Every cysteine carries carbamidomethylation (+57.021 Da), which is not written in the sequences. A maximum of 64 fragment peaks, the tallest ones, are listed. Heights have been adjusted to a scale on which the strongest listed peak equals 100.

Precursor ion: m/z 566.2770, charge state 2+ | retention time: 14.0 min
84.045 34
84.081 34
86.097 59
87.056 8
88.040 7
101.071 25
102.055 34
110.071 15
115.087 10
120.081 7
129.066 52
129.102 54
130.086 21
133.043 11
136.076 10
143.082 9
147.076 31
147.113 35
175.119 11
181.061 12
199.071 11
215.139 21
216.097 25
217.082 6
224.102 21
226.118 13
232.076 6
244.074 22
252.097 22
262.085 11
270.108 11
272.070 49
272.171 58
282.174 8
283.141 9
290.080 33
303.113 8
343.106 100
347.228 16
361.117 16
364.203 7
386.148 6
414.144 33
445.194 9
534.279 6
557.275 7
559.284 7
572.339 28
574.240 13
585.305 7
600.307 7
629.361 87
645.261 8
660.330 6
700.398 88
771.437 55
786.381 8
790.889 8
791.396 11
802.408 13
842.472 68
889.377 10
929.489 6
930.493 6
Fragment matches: y1 +K (147.113); y3 +SL (347.228); y5 +PQ (572.339); y6 +G (629.361); y7 +A (700.398); y8 +A (771.437); y9 +A (842.472); b2 +EC (290.080); b3 +A (361.117); y1-H2O (129.102); y1-NH3 (130.086); b2-H2O (272.070); b3-H2O (343.106); b4-H2O (414.144); a1 (102.055); a2 (262.085); precursor-H2O^2+ (557.275); AA-CO internal (115.087); AG internal (129.066); AA internal (143.082); QS internal (216.097); PQ internal (226.118); CA internal (232.076); GPQ internal (283.141); CAA internal (303.113); E-H2O immonium (84.045); K-NH3 immonium (84.081); L/I immonium (86.097); Q immonium (101.071); C(cam) immonium (133.043)
Shortlist:
1. ECAAAGPQSLK (99%)
PTMs: only the fixed ones | Formula: C46H78N14O17S | Calculated mass: 1130.5390 Da | Bond coverage: 7 of 10 | From protein: Fibronectin type III domain-containing protein 3B (FNDC3B, Q53EP0) | Position in protein: 965-975 | Species: Homo sapiens | Measured neutral mass: 1130.539 Da | Residues whose order the peaks leave open: E1-C2, P7-Q8, S9-L10

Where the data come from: Origin (species): Homo sapiens. Recorded for this sample: run type: fraction series; strain: Hep3B; material: cells; health: hepatocellular carcinoma; method: Q Exactive, data-dependent LC-MS/MS; fraction: fraction 18. Fragmentation method: HCD.